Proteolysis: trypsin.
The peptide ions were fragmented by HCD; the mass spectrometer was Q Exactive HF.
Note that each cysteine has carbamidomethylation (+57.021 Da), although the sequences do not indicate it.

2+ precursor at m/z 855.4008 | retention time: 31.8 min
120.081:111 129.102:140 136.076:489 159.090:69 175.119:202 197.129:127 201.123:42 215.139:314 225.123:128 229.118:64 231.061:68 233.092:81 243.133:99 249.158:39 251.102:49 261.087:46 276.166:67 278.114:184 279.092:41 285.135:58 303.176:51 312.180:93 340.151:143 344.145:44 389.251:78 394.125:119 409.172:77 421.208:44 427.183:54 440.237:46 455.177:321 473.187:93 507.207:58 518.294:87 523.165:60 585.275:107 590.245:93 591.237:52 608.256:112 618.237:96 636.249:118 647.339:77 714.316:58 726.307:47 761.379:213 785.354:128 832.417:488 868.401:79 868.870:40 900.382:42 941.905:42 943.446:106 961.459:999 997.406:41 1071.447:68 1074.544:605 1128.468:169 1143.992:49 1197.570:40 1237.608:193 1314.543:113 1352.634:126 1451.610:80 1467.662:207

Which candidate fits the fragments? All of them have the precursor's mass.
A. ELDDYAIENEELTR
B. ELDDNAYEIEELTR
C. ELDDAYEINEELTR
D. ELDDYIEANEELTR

It is D, ELDDYIEANEELTR.

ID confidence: 0.99
Peaks accounted for:
- 175.12: y1+
- 276.17: y2+
- 389.25: y3+
- 518.29: y4+
- 647.34: y5+
- 761.38: y6+
- 832.42: y7+
- 961.46: y8+
- 1074.54: y9+
- 1237.61: y10+
- 1352.63: y11+
- 1467.66: y12+
- 243.13: b2+
- 473.19: b4+
- 636.25: b5+
- 943.45: y8-H2O+
- 225.12: b2-H2O+
- 340.15: b3-H2O+
- 455.18: b4-H2O+
- 618.24: b5-H2O+
- 215.14: a2+
- 608.26: a5+
- 201.12: internal LD-CO
- 229.12: internal LD
- 231.06: internal DD
- 344.15: internal LDD
- 394.13: internal DDY
- 507.21: internal LDDY
- 136.08: imm(Y)
Another precursor seems to contribute: YNFEQFHFHWGGNDAEGSEHR (3+, m/z 855.36): b2+ 278.11, y2+ 312.18, y5+ 585.28, y6+ 714.32, y7+ 785.35, y8+ 900.38, y10+ 1071.45, y11+ 1128.47, y12+ 1314.54, y13+ 1451.61